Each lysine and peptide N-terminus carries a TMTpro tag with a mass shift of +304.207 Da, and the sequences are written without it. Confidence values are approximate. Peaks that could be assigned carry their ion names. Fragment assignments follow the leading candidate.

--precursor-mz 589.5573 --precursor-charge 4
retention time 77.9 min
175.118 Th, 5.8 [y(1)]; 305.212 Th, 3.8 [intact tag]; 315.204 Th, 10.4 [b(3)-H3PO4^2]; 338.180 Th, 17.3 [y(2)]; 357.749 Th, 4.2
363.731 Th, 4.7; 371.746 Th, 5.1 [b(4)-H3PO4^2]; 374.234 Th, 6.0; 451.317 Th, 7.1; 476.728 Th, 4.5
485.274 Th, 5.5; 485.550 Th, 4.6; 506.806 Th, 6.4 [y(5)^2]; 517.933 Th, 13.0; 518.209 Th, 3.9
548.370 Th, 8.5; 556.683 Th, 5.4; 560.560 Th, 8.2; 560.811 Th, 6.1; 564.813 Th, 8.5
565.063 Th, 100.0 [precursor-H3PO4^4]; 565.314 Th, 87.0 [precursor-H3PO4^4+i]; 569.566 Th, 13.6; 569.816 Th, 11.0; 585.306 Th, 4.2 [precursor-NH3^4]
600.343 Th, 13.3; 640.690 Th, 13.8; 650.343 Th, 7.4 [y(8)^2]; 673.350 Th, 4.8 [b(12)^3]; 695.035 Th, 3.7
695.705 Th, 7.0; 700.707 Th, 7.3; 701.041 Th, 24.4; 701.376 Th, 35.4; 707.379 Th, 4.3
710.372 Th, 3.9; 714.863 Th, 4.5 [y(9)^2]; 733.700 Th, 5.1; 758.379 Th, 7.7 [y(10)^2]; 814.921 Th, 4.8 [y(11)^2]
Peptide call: RVS(+79.97)ISEGDDKIEYR
Chance of being right: 0.95
Alternative assignments: none found
Elemental formula: C86[13C]14H166N23[15N]4O35P
Theoretical neutral mass: 2354.2128 Da
Precursor error: -5.4 ppm
Explained intensity: 54%
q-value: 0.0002

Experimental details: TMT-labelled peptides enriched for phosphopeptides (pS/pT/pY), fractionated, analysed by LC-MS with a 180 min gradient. Sample details: fraction: 5. The digesting enzyme was trypsin. For these spectra the fragmentation method was HCD.